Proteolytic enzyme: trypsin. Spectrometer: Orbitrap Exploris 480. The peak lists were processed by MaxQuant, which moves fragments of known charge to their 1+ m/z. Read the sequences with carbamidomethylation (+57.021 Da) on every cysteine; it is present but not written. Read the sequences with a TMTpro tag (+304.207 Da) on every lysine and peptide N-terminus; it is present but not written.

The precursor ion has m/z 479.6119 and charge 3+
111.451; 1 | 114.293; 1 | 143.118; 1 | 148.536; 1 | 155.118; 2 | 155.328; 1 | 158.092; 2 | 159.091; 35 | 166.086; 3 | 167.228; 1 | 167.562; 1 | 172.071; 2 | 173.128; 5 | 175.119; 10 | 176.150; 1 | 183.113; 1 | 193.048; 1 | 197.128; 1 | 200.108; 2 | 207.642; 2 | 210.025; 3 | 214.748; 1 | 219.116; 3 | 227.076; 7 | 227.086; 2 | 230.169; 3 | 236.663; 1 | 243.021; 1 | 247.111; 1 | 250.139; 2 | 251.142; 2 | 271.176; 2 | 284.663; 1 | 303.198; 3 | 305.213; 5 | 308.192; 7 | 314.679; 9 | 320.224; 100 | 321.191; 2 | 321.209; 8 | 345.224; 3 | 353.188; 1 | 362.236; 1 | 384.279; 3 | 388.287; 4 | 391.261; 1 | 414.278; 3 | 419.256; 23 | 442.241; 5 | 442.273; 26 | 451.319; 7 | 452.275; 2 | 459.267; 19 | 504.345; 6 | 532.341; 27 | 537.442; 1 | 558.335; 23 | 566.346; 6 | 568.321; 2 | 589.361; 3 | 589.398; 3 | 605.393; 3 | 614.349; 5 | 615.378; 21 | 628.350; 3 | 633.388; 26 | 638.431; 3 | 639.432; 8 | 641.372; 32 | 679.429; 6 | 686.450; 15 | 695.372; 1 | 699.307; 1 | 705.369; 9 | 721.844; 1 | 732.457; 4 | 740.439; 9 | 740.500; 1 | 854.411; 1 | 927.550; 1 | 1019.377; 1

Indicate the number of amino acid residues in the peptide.
Length: 11 residues.

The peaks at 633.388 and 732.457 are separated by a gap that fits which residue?
Peak-to-peak difference 99.069; matches valine (V), residue mass 99.068.

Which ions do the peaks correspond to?
- 175.119: y1
- 345.224: y3
- 459.267: y4
- 558.335: y5
- 705.369: y6
- 353.188: y6(2+)
- 362.236: b1
- 419.256: b2
- 532.341: b3
- 633.388: b4
- 732.457: b5
- 158.092: y1-17
- 271.176: y2-17
- 442.241: y4-17
- 641.372: y6-64
- 321.191: y6-64(2+)
- 740.439: y7-64
- 615.378: b4-18
- 391.261: a2
- 504.345: a3
- 605.393: a4
- 305.213: cleaved tag

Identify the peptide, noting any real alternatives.
GGLTVM[Oxidation]VNGIR - very strong, 99%

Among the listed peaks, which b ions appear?
b1, b2, b3, b4 and b5.

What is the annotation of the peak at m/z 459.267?
The m/z 459.267 peak is y4, meaning the last 4 residues (NGIR), charge 1+.

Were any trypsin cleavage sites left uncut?
No missed cleavages.